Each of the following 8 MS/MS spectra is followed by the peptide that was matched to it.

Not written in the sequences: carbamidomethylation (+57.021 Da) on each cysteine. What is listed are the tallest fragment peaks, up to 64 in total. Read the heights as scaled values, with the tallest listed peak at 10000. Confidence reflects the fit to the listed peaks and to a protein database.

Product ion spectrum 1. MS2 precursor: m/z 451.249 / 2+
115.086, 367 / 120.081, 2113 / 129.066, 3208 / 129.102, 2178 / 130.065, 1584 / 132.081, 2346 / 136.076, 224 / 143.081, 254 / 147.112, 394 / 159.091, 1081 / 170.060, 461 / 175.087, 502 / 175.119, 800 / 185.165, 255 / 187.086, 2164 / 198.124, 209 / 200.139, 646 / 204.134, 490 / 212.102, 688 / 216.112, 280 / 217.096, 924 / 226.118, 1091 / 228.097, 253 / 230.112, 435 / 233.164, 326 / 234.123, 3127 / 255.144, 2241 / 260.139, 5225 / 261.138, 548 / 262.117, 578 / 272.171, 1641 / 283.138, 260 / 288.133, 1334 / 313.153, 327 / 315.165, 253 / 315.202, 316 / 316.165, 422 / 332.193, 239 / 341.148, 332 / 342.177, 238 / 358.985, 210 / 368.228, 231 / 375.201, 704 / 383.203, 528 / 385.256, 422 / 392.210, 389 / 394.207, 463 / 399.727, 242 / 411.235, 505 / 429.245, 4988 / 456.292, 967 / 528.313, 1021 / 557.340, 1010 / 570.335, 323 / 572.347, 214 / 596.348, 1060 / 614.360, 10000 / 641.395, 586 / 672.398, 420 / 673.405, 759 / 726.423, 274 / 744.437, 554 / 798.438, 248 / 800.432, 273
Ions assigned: 175.119 is y1 +R, 272.171 is y2 +P, 385.256 is y3 +I, 456.292 is y4 +A, 557.340 is y5 +T, 614.360 is y6 +G, 800.432 is y7 +W, 288.133 is b2 +TW, 255.144 is y2-NH3, 368.228 is y3-NH3, 596.348 is y6-H2O, 392.210 is y7-NH3++, 260.139 is a2, 212.102 is internal-GTA-H2O, 230.112 is internal-GTA, 159.091 is imm. W
Best candidate: TWGTAIPR
ID confidence: confident, 99%

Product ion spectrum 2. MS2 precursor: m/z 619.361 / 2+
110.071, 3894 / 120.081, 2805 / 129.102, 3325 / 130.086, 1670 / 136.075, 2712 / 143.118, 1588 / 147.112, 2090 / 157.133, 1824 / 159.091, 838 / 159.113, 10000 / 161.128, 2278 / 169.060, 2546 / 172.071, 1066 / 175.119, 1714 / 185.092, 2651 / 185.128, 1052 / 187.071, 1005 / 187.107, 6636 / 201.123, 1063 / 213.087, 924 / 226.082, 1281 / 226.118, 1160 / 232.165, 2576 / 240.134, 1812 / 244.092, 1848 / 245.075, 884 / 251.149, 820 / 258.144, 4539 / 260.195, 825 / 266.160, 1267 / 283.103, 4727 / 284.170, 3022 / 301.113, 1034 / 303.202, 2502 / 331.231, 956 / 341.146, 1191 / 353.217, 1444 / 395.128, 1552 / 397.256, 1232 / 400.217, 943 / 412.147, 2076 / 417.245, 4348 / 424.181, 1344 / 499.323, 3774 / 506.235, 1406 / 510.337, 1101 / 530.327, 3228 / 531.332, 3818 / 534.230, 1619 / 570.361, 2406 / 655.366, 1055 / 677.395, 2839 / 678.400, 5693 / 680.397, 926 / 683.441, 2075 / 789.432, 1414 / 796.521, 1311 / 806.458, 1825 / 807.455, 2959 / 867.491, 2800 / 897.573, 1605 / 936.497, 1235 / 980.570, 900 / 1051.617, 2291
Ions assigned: 147.112 is y1 +K, 260.195 is y2 +L, 331.231 is y3 +A, 499.323 is y5 +PA, 570.361 is y6 +A, 683.441 is y7 +L, 796.521 is y8 +L, 897.573 is y9 +T, 213.087 is b2 +DP, 341.146 is b3 +Q, 129.102 is y1-H2O, 130.086 is y1-NH3, 424.181 is b4-H2O, 185.092 is a2
Best candidate: DPQTLLAPAALK
ID confidence: confident, 99%

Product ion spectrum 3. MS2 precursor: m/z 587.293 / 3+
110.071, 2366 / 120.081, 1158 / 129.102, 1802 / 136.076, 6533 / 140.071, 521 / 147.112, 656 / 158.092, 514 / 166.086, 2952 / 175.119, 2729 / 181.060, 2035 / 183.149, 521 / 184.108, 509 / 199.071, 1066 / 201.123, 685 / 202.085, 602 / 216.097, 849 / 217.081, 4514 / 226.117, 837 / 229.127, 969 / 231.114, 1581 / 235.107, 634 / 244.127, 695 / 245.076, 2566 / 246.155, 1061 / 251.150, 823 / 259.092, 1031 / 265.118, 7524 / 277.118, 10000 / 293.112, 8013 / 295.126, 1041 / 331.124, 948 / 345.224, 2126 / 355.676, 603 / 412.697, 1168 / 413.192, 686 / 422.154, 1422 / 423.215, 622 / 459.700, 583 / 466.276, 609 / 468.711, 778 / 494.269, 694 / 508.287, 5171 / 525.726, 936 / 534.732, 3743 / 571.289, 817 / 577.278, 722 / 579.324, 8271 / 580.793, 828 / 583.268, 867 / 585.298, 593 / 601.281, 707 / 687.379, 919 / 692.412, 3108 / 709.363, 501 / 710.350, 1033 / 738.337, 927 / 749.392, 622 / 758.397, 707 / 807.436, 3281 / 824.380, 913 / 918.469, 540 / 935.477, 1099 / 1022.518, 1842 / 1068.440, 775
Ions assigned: 175.119 is y1 +R, 246.155 is y2 +A, 345.224 is y3 +V, 508.287 is y4 +Y, 579.324 is y5 +A, 692.412 is y6 +I, 807.436 is y7 +D, 1022.518 is y9 +SQ, 758.397 is y13++, 245.076 is b2 +DE, 601.281 is b5 +DKL, 738.337 is b6 +H, 413.192 is b7++ +S, 534.732 is b9++ +QD, 158.092 is y1-NH3, 229.127 is y2-NH3, 918.469 is y8-NH3, 571.289 is y10-H2O++, 749.392 is y13-H2O++, 583.268 is b5-H2O, 468.711 is b8-NH3++, 525.726 is b9-H2O++, 217.081 is a2, 710.350 is a6, 216.097 is internal-SQ, 235.107 is internal-AY, 244.127 is internal-DK, 251.150 is internal-LH, 331.124 is internal-SQD, 466.276 is internal-KLHS, 494.269 is internal-DKLH, 110.071 is imm. H, 136.076 is imm. Y
Best candidate: DEDKLHSQDIAYVAR
ID confidence: confident, 99%

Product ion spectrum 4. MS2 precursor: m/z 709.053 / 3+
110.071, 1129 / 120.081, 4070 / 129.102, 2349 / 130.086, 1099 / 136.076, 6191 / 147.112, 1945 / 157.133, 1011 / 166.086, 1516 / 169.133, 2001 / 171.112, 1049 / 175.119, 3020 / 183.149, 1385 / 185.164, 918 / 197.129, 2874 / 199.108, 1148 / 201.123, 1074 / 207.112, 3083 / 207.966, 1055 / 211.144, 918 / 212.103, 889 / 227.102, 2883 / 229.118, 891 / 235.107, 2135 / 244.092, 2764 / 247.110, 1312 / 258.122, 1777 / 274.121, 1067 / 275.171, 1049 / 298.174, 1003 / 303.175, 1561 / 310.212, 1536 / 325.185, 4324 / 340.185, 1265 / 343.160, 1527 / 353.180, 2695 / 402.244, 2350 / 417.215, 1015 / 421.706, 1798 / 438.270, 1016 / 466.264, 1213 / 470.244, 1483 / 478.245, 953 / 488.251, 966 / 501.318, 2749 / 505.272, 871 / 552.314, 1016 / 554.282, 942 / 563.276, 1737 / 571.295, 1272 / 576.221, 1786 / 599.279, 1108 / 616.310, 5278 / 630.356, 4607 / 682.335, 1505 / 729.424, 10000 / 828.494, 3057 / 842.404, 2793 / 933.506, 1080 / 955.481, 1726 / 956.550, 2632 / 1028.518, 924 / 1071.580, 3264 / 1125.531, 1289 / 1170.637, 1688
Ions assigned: 175.119 is y1 +R, 303.175 is y2 +Q, 402.244 is y3 +V, 501.318 is y4 +V, 630.356 is y5 +E, 729.424 is y6 +V, 828.494 is y7 +V, 956.550 is y8 +Q, 1071.580 is y9 +D, 1170.637 is y10 +V, 247.110 is b2 +VM(ox), 417.215 is b4 +GL, 488.251 is b5 +A, 616.310 is b6 +Q, 842.404 is b8 +PE, 955.481 is b9 +L, 470.244 is b5-H2O, 552.314 is b6-CH4SO, 599.279 is b6-NH3, 340.185 is internal-PEL, 343.160 is internal-VDQ, 554.282 is internal-PELVD, 682.335 is internal-PELVDQ
Best candidate: VM(ox)GLAQPELVDQVVEVVQR
ID confidence: confident, 99%

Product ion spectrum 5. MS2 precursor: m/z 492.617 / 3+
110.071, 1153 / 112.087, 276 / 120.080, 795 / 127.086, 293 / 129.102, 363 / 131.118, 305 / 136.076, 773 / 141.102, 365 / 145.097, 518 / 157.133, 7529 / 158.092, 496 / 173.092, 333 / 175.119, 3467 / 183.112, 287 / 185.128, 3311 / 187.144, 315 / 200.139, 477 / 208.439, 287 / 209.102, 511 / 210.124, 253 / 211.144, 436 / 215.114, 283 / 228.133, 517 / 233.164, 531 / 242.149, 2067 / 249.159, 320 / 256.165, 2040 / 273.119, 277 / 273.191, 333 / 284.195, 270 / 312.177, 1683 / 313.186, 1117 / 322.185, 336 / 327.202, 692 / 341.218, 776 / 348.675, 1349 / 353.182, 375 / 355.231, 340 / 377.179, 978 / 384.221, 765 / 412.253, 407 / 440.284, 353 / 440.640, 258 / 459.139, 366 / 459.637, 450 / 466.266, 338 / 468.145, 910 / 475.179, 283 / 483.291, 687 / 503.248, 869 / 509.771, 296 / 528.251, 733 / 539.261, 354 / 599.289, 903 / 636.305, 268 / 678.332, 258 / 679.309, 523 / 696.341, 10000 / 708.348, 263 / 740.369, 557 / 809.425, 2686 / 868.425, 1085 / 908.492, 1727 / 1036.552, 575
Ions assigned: 175.119 is y1 +R, 312.177 is y2 +H, 528.251 is y4 +SE, 599.289 is y5 +A, 696.341 is y6 +P, 348.675 is y6++, 809.425 is y7 +L, 908.492 is y8 +V, 1036.552 is y9 +Q, 185.128 is b2 +AI, 256.165 is b3 +A, 327.202 is b4 +A, 440.284 is b5 +L, 158.092 is y1-NH3, 678.332 is y6-H2O, 679.309 is y6-NH3, 509.771 is y9-H2O++, 157.133 is a2, 200.139 is internal-QV-CO, 211.144 is internal-LP, 228.133 is internal-QV, 242.149 is internal-LQ, 313.186 is internal-ALQ, 341.218 is internal-LQV, 384.221 is internal-AALQ, 412.253 is internal-ALQV, 110.071 is imm. H, 112.087 is imm. R-NH3
Best candidate: AIAALQVLPASEHR
ID confidence: confident, 99%

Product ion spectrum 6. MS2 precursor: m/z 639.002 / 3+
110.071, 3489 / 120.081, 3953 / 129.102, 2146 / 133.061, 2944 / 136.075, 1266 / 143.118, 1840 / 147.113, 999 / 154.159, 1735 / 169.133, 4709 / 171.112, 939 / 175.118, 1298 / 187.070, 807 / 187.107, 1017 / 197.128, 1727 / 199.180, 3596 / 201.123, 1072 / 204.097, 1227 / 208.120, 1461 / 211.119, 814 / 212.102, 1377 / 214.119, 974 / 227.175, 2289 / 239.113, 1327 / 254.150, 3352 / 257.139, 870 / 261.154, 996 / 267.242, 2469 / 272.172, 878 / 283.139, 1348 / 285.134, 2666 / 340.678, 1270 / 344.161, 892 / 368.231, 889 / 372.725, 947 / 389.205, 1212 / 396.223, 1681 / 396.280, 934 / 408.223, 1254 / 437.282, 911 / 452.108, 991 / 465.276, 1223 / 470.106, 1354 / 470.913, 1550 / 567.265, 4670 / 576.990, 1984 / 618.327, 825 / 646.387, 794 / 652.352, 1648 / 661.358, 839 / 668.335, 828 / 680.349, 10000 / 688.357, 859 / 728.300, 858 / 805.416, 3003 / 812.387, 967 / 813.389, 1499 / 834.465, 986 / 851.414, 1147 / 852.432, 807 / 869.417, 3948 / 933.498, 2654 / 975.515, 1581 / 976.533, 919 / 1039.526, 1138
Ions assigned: 147.113 is y1 +K, 261.154 is y2 +N, 408.223 is y3 +F, 668.335 is y5 +LM(ox), 812.387 is y7 +SG, 869.417 is y8 +G, 1039.526 is y10 +GI, 618.327 is y12++ +PV, 285.134 is b2 +HF, 567.265 is b5 +PQG, 680.349 is b6 +L, 340.678 is b6++, 389.205 is b7++ +P, 933.498 is b9 +VG, 129.102 is y1-H2O, 805.416 is y8-CH4SO, 851.414 is y8-H2O, 257.139 is a2, 652.352 is a6, 254.150 is internal-PVG, 283.139 is internal-PQG, 396.223 is internal-PQGL, 110.071 is imm. H, 120.081 is imm. F
Best candidate: HFPQGLPVGIGSGLM(ox)FNK
ID confidence: confident, 99%

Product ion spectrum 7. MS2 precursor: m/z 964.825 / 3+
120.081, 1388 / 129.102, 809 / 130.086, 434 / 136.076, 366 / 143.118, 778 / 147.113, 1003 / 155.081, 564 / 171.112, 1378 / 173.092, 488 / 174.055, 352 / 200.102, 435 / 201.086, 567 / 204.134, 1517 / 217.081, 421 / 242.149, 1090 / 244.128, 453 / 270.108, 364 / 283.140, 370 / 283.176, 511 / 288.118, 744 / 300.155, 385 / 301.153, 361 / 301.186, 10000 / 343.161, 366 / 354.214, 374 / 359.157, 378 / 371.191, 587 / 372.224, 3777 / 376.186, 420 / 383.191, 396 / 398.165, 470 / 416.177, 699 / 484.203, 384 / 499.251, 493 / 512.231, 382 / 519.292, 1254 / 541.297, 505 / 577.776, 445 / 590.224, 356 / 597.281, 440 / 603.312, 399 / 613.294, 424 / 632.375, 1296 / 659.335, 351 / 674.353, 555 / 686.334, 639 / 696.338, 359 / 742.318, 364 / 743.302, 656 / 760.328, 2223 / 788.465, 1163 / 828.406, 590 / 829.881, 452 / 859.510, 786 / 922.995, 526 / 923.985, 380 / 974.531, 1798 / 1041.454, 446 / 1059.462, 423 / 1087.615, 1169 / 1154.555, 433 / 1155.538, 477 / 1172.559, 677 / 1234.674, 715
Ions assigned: 147.113 is y1 +K, 204.134 is y2 +G, 301.186 is y3 +P, 372.224 is y4 +A, 519.292 is y5 +F, 632.375 is y6 +L, 788.465 is y8 +GV, 859.510 is y9 +A, 974.531 is y10 +D, 1087.615 is y11 +L, 1234.674 is y12 +F, 171.112 is b2 +AV, 242.149 is b3 +A, 371.191 is b4 +E, 499.251 is b6 +GA, 613.294 is b7 +N, 760.328 is b8 +M(ox), 1172.559 is b12, 129.102 is y1-H2O, 130.086 is y1-NH3, 283.176 is y3-H2O, 354.214 is y4-H2O, 742.318 is b8-H2O, 743.302 is b8-NH3, 1154.555 is b12-H2O, 1155.538 is b12-NH3, 143.118 is a2, 155.081 is internal-PG, 173.092 is internal-AT, 200.102 is internal-QA, 201.086 is internal-AE, 217.081 is internal-TD, 270.108 is internal-ATD-H2O, 288.118 is internal-ATD, 300.155 is internal-VAE, 343.161 is internal-DAGV, 359.157 is internal-ATDA, 376.186 is internal-FLD, 416.177 is internal-QATD, 541.297 is internal-PTTIQ, 120.081 is imm. F
Best candidate: AVAEGANM(ox)PTTIQATDAFLDAGVLFAPGK
ID confidence: confident, 99%

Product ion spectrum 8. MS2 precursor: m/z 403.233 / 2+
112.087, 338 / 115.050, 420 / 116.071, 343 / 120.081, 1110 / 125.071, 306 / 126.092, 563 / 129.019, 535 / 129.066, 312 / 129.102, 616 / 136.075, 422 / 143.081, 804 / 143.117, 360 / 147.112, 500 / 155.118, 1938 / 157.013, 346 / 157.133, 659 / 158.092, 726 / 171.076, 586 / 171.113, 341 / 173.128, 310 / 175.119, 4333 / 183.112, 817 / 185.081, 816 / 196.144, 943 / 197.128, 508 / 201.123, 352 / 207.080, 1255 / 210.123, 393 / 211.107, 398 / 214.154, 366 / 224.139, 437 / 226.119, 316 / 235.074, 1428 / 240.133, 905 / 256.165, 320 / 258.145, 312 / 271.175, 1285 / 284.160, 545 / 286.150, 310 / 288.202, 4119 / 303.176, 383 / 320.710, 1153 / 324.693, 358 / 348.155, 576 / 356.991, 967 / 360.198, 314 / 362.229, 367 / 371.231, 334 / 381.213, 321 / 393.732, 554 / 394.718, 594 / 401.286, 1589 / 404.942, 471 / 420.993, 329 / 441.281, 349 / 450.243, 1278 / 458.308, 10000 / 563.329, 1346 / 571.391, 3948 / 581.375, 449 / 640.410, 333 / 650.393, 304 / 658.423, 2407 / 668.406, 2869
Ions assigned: 175.119 is y1 +R, 288.202 is y2 +I, 401.286 is y3 +I, 458.308 is y4 +G, 571.391 is y5 +L, 658.423 is y6 +S, 235.074 is b2 +M(ox)S, 348.155 is b3 +L, 158.092 is y1-NH3, 271.175 is y2-NH3, 441.281 is y4-NH3, 640.410 is y6-H2O, 320.710 is y6-H2O++, 171.076 is b2-CH4SO, 284.160 is b3-CH4SO, 207.080 is a2, 371.231 is precursor-CH4SO++, 394.718 is precursor-NH3++, 143.117 is internal-LG-CO, 171.113 is internal-LG, 173.128 is internal-SL-CO, 183.112 is internal-SL-H2O, 201.123 is internal-SL, 240.133 is internal-SLG-H2O, 258.145 is internal-SLG, 112.087 is imm. R-NH3
Best candidate: M(ox)SLGIIR
ID confidence: confident, 99%

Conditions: Proteolytic enzyme: trypsin. Instrument = Q Exactive; fragmentation = HCD.